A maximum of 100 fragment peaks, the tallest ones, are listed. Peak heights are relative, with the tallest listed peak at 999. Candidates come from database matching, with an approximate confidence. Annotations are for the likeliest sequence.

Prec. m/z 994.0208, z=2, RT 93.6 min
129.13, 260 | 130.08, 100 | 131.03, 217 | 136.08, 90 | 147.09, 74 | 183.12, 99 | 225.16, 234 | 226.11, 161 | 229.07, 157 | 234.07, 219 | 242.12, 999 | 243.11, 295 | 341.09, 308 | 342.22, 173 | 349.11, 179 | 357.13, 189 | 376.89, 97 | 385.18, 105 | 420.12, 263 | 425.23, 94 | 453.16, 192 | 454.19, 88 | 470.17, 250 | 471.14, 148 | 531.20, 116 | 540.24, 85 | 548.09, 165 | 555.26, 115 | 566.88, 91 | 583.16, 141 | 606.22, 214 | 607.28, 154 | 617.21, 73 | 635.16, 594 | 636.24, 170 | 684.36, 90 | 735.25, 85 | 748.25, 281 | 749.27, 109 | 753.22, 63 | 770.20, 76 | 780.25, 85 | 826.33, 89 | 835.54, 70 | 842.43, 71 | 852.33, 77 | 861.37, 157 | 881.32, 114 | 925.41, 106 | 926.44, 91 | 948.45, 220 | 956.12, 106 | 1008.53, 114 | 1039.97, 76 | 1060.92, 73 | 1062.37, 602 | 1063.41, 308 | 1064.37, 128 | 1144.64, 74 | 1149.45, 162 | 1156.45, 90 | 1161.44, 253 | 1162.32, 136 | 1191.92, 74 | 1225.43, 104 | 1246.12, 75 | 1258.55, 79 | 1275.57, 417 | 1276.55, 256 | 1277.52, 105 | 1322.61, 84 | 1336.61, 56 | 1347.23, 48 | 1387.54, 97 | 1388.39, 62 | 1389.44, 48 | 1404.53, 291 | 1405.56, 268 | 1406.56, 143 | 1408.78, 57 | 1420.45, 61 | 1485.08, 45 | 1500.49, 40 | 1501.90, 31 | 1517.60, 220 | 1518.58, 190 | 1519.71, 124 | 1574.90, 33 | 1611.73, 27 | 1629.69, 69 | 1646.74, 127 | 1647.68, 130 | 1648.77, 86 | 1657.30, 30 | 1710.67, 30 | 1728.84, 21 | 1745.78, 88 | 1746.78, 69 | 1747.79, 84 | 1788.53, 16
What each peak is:
y1 +K	147.09
y2 +S	234.07
y3 +D	349.11
y4 +A	420.12
y5 +Q	548.09
y6 +S	635.16
y7 +L	748.25
y8 +L	861.37
y9 +S	948.45
y10 +N	1062.37
y11 +V	1161.44
y12 +N	1275.57
y13 +E	1404.53
y14 +L	1517.60
y15 +E	1646.74
y16 +V	1745.78
b2 +LQ	242.12
b3 +V	341.09
b4 +E	470.17
b5 +L	583.16
b7 +EN	826.33
b8 +V	925.41
y6-H2O	617.21
y12-NH3	1258.55
y13-NH3	1387.54
y15-NH3	1629.69
y16-NH3	1728.84
b2-NH3	225.16
b4-NH3	453.16
a5	555.26
a6	684.36
y6 iso1	636.24
y7 iso1	749.27
y10 iso1	1063.41
y11 iso1	1162.32
y12 iso1	1276.55
y13-NH3 iso1	1388.39
y13 iso1	1405.56
y14 iso1	1518.58
y15 iso1	1647.68
y16 iso1	1746.78
Peptide: LQVELENVNSLLSQADSK - 0.99
Modified residues: none
Chemical formula: C84H143N23O32
Calculated monoisotopic mass: 1986.0269 Da
Mass error: +0.0 ppm
Matched intensity: 60%
Cleavages seen: 16 of 17
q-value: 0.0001
Organism: Xenopus laevis
Residues the ladder does not order: L1-Q2

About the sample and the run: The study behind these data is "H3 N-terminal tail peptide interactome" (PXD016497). Species sampled: Xenopus laevis. Sample conditions: material: egg extract; extract: biotinylated H3.3 N-terminal tail peptide pull-down, streptavidin beads. Protein cleavage by trypsin. Instrument = Orbitrap Fusion; fragmentation = HCD. Expect fragment mass errors of up to 0.5 m/z.